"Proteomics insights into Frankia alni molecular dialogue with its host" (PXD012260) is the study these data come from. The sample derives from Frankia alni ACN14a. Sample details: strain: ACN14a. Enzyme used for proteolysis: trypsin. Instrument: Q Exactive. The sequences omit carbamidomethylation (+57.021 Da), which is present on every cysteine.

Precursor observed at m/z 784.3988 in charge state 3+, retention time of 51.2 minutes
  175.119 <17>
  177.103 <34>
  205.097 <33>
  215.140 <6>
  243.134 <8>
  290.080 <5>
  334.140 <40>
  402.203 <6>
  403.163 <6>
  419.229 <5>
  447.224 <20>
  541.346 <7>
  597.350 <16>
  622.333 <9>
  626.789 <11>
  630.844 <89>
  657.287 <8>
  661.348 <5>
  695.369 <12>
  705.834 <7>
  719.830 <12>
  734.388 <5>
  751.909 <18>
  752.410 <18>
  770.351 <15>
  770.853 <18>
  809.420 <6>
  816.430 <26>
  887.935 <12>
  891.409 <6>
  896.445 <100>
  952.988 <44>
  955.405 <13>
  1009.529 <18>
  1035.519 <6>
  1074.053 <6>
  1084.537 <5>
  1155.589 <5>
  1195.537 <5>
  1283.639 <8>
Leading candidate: GFELICEIEPPTRPDLTHAR [0.99]
Modifications: only the fixed ones; Formula: C103H163N29O32S; Monoisotopic mass: 2350.1740 Da; Intensity explained: 79%; Bonds covered: 11 of 19; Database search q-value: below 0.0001; Species: Frankia alni; Stretches of unproven order: G1-F2, P10-R13, P14-D15, L16-A19
Fragment matches: 175.119 y1, 597.350 y5, 809.420 y7, 630.844 y11(2+), 695.369 y12(2+), 751.909 y13(2+), 816.430 y14(2+), 896.445 y15(2+), 952.988 y16(2+), 1009.529 y17(2+), 1074.053 y18(2+), 205.097 b2, 334.140 b3, 447.224 b4, 622.333 y11-17(2+), 887.935 y15-17(2+), 177.103 a2, 419.229 a4, 215.140 int. LT, 243.134 int. EL, 290.080 int. CE, 403.163 int. ICE, 752.410 y13(2+) iso1